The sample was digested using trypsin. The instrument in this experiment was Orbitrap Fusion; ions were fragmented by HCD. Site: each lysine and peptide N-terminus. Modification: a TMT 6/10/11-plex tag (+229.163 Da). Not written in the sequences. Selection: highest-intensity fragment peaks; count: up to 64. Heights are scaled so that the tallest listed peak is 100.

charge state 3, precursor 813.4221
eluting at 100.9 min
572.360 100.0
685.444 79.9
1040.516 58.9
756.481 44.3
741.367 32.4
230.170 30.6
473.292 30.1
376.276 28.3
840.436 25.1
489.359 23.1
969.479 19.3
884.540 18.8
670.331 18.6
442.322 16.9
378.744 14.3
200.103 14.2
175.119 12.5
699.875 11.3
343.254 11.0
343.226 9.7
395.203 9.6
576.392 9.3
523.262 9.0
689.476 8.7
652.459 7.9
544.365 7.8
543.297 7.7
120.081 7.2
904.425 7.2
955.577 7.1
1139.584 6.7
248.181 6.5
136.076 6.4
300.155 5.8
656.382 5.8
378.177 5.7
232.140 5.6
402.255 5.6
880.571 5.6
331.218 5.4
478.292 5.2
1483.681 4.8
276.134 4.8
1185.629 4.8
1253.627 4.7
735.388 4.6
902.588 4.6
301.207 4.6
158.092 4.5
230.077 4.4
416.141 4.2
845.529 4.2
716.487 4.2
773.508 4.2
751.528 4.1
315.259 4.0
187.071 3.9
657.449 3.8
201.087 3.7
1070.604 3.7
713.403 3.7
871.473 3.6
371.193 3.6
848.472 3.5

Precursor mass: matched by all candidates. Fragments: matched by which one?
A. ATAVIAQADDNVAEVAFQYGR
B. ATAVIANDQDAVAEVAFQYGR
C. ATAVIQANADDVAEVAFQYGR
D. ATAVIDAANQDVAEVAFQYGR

(A)

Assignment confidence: confident, 99%
Fragment ions:
- imm. F, 120.081
- imm. Y, 136.076
- y1-NH3, 158.092
- y1, 175.119
- int AD, 187.071
- int AQ, 200.103
- int AE, 201.087
- int DN, 230.077
- whole tag, 230.170
- y2, 232.140
- int FQ, 276.134
- int VAE, 300.155
- b1, 301.207
- int AEVA, 371.193
- y3-NH3, 378.177
- y3, 395.203
- b2, 402.255
- int ADDN, 416.141
- b3, 473.292
- y4, 523.262
- a4, 544.365
- b4, 572.360
- a5, 657.449
- y5, 670.331
- b5, 685.444
- y6, 741.367
- b6, 756.481
- y7, 840.436
- b7, 884.540
- b8, 955.577
- y8, 969.479
- y9, 1040.516
- b9, 1070.604
- y10, 1139.584
- b10, 1185.629
- y11, 1253.627
- y13, 1483.681